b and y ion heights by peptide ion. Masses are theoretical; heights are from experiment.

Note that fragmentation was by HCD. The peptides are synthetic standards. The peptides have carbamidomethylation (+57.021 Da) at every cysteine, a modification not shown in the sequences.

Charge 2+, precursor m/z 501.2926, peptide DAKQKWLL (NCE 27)
132.102 , 23 "y1"
187.071 , 18 "b2"
245.186 , 40 "y2"
315.166 , 9 "b3"
379.203 , 26 "b6(2+)"
408.261 , 53 "y6(2+)"
431.265 , 7 "y3"
435.745 , 100 "b7(2+)"
443.225 , 21 "b4"
443.779 , 71 "y7(2+)"
559.360 , 15 "y4"
571.320 , 22 "b5"
687.419 , 27 "y5"
757.399 , 31 "b6"
815.514 , 15 "y6"
870.483 , 15 "b7"

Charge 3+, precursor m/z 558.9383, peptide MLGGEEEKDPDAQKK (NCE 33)
147.113 , 4 "y1"
245.132 , 12 "b2"
275.208 , 6 "y2"
302.153 , 1 "b3"
343.695 , 7 "y6(2+)"
403.266 , 1 "y3"
465.256 , 1 "y8(2+)"
474.303 , 9 "y4"
529.777 , 2 "y9(2+)"
589.330 , 2 "y5"
594.299 , 2 "y10(2+)"
658.820 , 2 "y11(2+)"
686.383 , 27 "y6"
715.842 , 100 "y13(2+)"
746.303 , 4 "b7"
772.384 , 39 "y14(2+)"
801.410 , 7 "y7"
929.505 , 4 "y8"
989.424 , 2 "b9"
1058.548 , 2 "y9"
1187.590 , 1 "y10"

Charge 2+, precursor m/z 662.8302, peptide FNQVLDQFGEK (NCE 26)
147.113 , 5 "y1"
262.119 , 31 "b2"
276.155 , 3 "y2"
333.177 , 11 "y3"
390.177 , 40 "b3"
418.711 , 2 "y7(2+)"
480.245 , 13 "y4"
489.246 , 16 "b4"
532.275 , 10 "y9(2+)"
589.296 , 7 "y10(2+)"
602.330 , 3 "b5"
608.304 , 13 "y5"
717.357 , 2 "b6"
723.331 , 43 "y6"
836.415 , 100 "y7"
845.415 , 1 "b7"
935.483 , 54 "y8"
992.484 , 2 "b8"
1049.505 , 1 "b9"
1063.542 , 29 "y9"
1177.585 , 4 "y10"